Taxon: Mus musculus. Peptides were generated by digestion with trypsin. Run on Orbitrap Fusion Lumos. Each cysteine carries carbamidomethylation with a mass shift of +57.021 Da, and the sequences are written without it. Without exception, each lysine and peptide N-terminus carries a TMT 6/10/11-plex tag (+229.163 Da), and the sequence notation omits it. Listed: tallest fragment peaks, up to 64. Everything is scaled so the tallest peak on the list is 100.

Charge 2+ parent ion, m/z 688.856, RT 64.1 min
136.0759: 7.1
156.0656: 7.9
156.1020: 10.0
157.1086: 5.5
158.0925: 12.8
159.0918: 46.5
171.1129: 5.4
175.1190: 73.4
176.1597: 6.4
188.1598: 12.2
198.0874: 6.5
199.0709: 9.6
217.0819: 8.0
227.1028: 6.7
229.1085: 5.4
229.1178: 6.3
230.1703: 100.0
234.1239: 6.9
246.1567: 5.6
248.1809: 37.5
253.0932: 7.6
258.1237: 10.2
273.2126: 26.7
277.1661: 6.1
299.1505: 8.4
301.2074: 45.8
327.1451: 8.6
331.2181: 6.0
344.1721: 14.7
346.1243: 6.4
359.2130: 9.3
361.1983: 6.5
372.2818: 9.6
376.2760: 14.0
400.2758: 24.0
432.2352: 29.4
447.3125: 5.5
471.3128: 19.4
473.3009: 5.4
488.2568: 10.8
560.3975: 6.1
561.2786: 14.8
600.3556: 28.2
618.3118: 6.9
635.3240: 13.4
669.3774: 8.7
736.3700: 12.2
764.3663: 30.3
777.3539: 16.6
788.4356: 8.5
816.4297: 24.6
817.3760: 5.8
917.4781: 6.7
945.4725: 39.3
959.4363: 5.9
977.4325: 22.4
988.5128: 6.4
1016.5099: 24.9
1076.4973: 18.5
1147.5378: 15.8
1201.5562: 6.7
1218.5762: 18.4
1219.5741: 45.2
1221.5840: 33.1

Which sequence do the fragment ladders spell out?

For precursor m/z 688.856 and charge 2+: neutral mass 1375.697 Da.

The y series is read from the C-terminus and starts from water plus a proton (19.018):
y1 175.1190: +156.1012 = R
y2 361.1983: +186.0793 = W
y3 432.2352: +71.0369 = A
y4 561.2786: +129.0434 = E
y6 777.3539: +216.0753 = possibly D + T, or E + S
y8 977.4325: +200.0786 = possibly A + E
y9 1076.4973: +99.0648 = V
Difference between MH+ and the last y ion: 300.21 = A with the terminal +229.16

b ions read from the N-terminal end; the starting point is a proton (1.007):
b1 301.2074: +300.2001 = A with the terminal +229.16
b2 400.2758: +99.0684 = V
b3 471.3128: +71.0370 = A
b4 600.3556: +129.0428 = E
b6 816.4297: +216.0741 = possibly D + T, or E + S
b7 945.4725: +129.0428 = E
b8 1016.5099: +71.0374 = A
From the last b ion to the whole peptide (MH+, less water): 342.18 = possibly R + W

From these steps alone: AVAE[gap 216.0741]EAWR.

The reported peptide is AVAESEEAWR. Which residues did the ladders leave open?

SE weighs 216.075, for the gap of 216.0741.
Calculated mass 1375.693 Da; observed 1375.697 Da.

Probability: 0.99
Peak assignments:
  157.1086 y1-H2O
  158.0925 y1-NH3
  159.0918 W immonium
  171.1129 internal-VA
  175.1190 y1
  199.0709 internal-ES-H2O
  217.0819 internal-ES
  230.1703 cleaved tag
  258.1237 internal-AW
  273.2126 a1
  301.2074 b1
  344.1721 y2-NH3
  346.1243 internal-ESE
  361.1983 y2
  372.2818 a2
  400.2758 b2
  432.2352 y3
  471.3128 b3
  561.2786 y4
  600.3556 b4
  669.3774 b5-H2O
  777.3539 y6
  788.4356 a6
  816.4297 b6
  917.4781 a7
  945.4725 b7
  977.4325 y8
  988.5128 a8
  1016.5099 b8
  1076.4973 y9